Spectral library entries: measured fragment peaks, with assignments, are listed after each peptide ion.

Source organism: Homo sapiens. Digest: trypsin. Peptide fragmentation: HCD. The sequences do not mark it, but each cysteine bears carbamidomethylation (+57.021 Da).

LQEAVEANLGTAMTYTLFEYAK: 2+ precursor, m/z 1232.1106
101.071	7	imm Q
120.081	9	imm F
129.102	21	y1-H2O
131.118	26	?
136.075	19	imm Y
138.055	28	?
147.113	10	y1
168.066	8	?
171.115	8	?
175.119	10	?
201.087	31	int(EA)
201.122	6	y2-NH3
204.088	16	?
215.138	7	int(TL)
218.151	20	y2
225.123	24	b2-NH3
242.150	100	b2
254.151	8	?
258.108	30	int(QE)
274.091	9	?
282.145	6	int(EAV-H2O)
300.155	36	int(EAV)
312.119	7	?
315.129	8	int(EAN)
329.145	36	int(QEA)
357.138	6	?
371.192	66	b3
381.212	19	y3
383.194	21	?
410.202	8	?
411.189	25	?
425.201	8	b4-NH3
428.212	19	int(QEAV)
429.204	7	?
442.228	51	b4
510.255	28	y4
511.248	7	?
513.298	8	?
527.283	7	?
541.298	12	b5
557.257	6	?
571.261	7	?
628.290	7	?
657.326	48	y5
770.401	22	y6
821.385	8	?
839.398	10	?
871.450	27	y7
968.486	10	b9
1034.510	22	y8
1035.496	8	?
1135.566	20	y9
1266.608	11	y10
1267.600	11	?
1337.639	10	y11
1338.654	18	?
1339.640	7	?
1438.687	10	y12
1495.721	53	y13
1497.696	19	?
1608.801	9	y14
1609.780	10	?
1722.813	6	y15
1723.841	9	?
Confidence: very high, 99%

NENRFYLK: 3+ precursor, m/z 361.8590
102.056	7	imm E
112.088	5	imm R-NH3
116.071	5	?
120.081	63	imm F
127.087	9	?
129.103	100	y1-H2O
130.087	58	y1-NH3
131.071	5	?
136.076	92	imm Y
141.103	14	?
147.113	88	y1
157.061	5	?
159.077	5	?
167.045	5	?
169.098	15	?
185.057	4	?
186.124	70	?
199.072	5	?
204.135	8	?
209.056	5	?
209.080	8	?
214.119	10	?
216.098	6	a2
219.150	7	?
220.127	5	?
227.067	9	b2-NH3
230.150	9	?
233.165	10	?
242.187	7	y2-H2O
248.161	48	?
249.161	14	?
257.129	10	?
260.198	42	y2
261.160	7	?
264.066	4	?
270.122	5	?
279.128	8	?
282.614	9	?
285.124	8	?
293.682	9	?
294.184	23	?
299.140	5	?
327.134	6	?
327.172	5	?
344.190	26	?
363.719	9	y5²⁺
371.236	5	?
403.713	4	?
412.227	7	y6-NH3²⁺
420.741	16	y6²⁺
423.261	16	y3
438.174	11	?
445.148	6	?
480.185	5	?
485.263	5	y7²⁺
490.251	9	?
508.314	29	?
557.248	5	?
567.233	5	?
581.283	6	int(NRFY)
585.243	11	?
592.216	5	?
694.370	5	?
710.326	5	?
Confidence: very high, 99%

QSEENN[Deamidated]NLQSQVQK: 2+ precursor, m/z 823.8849
101.071	39	a1
102.055	59	imm E
126.055	9	?
129.102	44	y1-H2O
130.086	27	y1-NH3
138.055	19	?
147.112	76	y1
155.081	8	?
171.076	22	?
188.103	24	a2
198.087	26	b2-H2O
199.071	19	b2-NH3
200.102	12	?
204.086	19	?
216.097	52	b2
230.113	9	?
234.144	8	?
239.150	7	?
240.133	8	?
241.081	31	int(EE-H2O)
257.160	33	y2-H2O
258.145	44	y2-NH3
259.092	28	int(EE)
274.091	9	?
275.171	54	y2
310.103	10	?
312.118	8	?
327.129	24	b3-H2O
328.113	22	b3-NH3
345.140	23	b3
374.240	60	y3
374.261	7	?
439.144	7	?
443.224	8	int(NLQS)
456.171	24	b4-H2O
457.153	15	b4-NH3
474.182	8	b4
502.298	23	y4
512.200	7	?
589.329	100	y5
622.807	7	?
623.298	7	?
686.226	10	b6-NH3
700.359	28	y6-NH3
717.387	76	y6
721.359	9	?
733.382	12	?
782.258	7	?
783.241	8	?
805.874	9	?
806.366	21	?
814.878	60	parent-H2O²⁺
815.379	71	parent-H2O²⁺+i
830.471	35	y7
896.326	12	?
913.350	30	b8-NH3
944.517	34	y8
990.487	7	?
1040.423	8	b9-H2O
1059.540	33	y9
1119.512	19	?
1173.585	36	y10
1302.622	19	y11
1553.523	7	?
Confidence: very high, 98%